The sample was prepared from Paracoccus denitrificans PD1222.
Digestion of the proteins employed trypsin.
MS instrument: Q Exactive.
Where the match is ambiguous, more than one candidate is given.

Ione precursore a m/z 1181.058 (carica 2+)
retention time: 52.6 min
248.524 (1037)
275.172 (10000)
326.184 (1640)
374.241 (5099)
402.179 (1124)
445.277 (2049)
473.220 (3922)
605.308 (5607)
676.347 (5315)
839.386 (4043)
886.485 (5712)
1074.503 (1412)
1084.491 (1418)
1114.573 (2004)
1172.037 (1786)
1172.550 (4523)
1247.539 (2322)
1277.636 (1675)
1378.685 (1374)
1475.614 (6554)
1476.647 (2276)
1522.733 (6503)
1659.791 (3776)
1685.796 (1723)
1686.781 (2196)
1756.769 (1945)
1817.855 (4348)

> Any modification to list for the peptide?
Yes, the following: carbamidomethylation on C21.

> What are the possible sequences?
AAAGMAAGTHGSTYGGNPLAC[Carbamidomethyl]AVGAK (prob. 99%)

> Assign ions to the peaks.
y3: 275.172
y4: 374.241
b5: 402.179
y5: 445.277
b6: 473.220
y6: 605.308
y7: 676.347
b10: 839.386
y9: 886.485
y23++: 1074.503
b13: 1084.491
y12: 1114.573
precursor-NH3++: 1172.550
b14: 1247.539
y13: 1277.636
y14: 1378.685
y16: 1522.733
y17: 1659.791
b19: 1685.796
y19: 1817.855

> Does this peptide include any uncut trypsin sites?
It has none.